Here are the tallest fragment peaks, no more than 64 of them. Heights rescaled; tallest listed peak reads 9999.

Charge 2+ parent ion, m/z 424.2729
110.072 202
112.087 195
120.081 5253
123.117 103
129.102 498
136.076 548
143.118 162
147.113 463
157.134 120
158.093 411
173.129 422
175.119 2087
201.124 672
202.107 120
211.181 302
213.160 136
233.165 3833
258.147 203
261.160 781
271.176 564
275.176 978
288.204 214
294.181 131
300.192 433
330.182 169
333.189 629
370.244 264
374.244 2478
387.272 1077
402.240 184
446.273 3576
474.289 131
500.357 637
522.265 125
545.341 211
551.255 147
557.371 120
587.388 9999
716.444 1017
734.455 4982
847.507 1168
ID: IFSIVLR
Confidence: 99%
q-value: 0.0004; Precursor neutral mass: 846.531 Da
Peak annotations: 112.09 [Imm-R-NH3], 120.08 [Imm-F], 158.09 [y1-NH3], 173.13 [int. SI-CO], 175.12 [y1], 201.12 [int. SI], 213.16 [int. IV], 233.17 [a2], 261.16 [b2], 271.18 [y2-NH3], 288.20 [y2], 300.19 [int. SIV], 330.18 [b3-H2O], 370.24 [y3-NH3], 387.27 [y3], 500.36 [y4], 587.39 [y5], 716.44 [y6-H2O], 734.46 [y6]

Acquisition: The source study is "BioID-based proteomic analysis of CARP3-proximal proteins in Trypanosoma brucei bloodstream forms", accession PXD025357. Organism(s): Trypanosoma brucei. Experimental condition: material: cells; time: bloodstream form. Digestion protease: trypsin. Run on Q Exactive. Fragments with a clear isotope pattern were recalculated as singly charged ions.